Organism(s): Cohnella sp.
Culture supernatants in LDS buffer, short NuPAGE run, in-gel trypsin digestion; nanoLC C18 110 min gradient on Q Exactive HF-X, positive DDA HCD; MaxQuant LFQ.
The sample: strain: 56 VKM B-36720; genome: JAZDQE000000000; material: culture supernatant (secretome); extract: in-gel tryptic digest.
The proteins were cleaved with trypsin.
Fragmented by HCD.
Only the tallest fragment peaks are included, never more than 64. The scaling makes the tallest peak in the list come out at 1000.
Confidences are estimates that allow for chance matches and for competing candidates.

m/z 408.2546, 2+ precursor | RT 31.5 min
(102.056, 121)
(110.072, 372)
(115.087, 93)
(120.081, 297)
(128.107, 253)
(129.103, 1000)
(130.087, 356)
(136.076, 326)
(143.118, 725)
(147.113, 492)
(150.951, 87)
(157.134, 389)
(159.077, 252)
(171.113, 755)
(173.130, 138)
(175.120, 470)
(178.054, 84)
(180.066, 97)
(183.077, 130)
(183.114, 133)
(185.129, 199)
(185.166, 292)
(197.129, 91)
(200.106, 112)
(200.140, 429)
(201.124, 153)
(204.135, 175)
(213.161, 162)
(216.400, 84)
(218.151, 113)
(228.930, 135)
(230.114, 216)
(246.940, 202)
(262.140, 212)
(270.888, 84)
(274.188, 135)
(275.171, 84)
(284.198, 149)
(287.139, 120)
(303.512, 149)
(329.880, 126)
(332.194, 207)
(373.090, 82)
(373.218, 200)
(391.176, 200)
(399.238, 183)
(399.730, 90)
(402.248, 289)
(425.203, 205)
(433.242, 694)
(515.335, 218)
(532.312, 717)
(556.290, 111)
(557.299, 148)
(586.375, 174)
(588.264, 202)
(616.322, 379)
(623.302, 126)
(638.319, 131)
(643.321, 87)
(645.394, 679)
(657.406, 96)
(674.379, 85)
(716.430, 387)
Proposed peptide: VAIVTGAGK
Estimated probability: 99%
Other contenders: none found
Modifications: none
Molecular formula: C36H66N10O11
Error: +4.2 ppm
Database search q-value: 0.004
Order not fixed by the main ion series: none
Assigned peaks: y(1)-H2O 129.103, y(1)-NH3 130.087, a(2) 143.118, y(1) 147.113, b(2) 171.113, y(2) 204.135, internal TGA 230.114, y(3) 275.171, b(3) 284.198, y(4) 332.194, y(5) 433.242, y(6) 532.312, y(7) 645.394, y(8) 716.430